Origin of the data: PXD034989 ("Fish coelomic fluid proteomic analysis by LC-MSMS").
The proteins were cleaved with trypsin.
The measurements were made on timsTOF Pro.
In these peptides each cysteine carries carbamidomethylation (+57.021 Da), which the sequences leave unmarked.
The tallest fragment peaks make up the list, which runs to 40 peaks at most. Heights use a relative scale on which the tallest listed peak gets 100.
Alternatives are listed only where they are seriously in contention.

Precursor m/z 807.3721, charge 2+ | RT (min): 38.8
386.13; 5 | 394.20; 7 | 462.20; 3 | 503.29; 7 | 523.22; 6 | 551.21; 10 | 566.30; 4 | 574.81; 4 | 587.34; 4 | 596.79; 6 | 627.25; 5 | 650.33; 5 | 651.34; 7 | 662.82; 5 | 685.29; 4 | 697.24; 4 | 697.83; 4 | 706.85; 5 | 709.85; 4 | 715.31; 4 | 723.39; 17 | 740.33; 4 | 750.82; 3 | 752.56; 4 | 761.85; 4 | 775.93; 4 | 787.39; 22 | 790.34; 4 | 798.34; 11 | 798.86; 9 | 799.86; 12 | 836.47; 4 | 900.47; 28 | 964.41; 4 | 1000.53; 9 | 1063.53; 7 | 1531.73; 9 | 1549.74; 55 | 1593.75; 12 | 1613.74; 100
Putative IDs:
* DSSNFYLHM[+15.9949]SQLR | high, 99%
Chemical formula: C69H104N20O23S; Monoisotopic mass: 1612.7304 Da; Precursor error: -0.5 ppm; Share of listed intensity explained: 58%; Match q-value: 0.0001; Order taken from the database: D1-S3, N4-F5, S10-R13
Peaks accounted for:
386.13; 5 [b4-H2O+] | 394.20; 7 [y6++] | 462.20; 3 [?] | 503.29; 7 [y4+] | 523.22; 6 [?] | 551.21; 10 [b5+] | 566.30; 4 [?] | 574.81; 4 [?] | 587.34; 4 [?] | 596.79; 6 [y9-H2O++] | 627.25; 5 [?] | 650.33; 5 [y5+] | 651.34; 7 [?] | 662.82; 5 [y10++] | 685.29; 4 [?] | 697.24; 4 [b6-NH3+] | 697.83; 4 [y11-NH3++] | 706.85; 5 [?] | 709.85; 4 [?] | 715.31; 4 [?] | 723.39; 17 [y6-CH4SO+] | 740.33; 4 [?] | 750.82; 3 [?] | 752.56; 4 [?] | 761.85; 4 [?] | 775.93; 4 [?] | 787.39; 22 [y6+] | 790.34; 4 [?] | 798.34; 11 [?] | 798.86; 9 [parent-NH3++] | 799.86; 12 [?] | 836.47; 4 [y7-CH4SO+] | 900.47; 28 [y7+] | 964.41; 4 [b8+] | 1000.53; 9 [?] | 1063.53; 7 [y8+] | 1531.73; 9 [?] | 1549.74; 55 [?] | 1593.75; 12 [?] | 1613.74; 100 [parent+]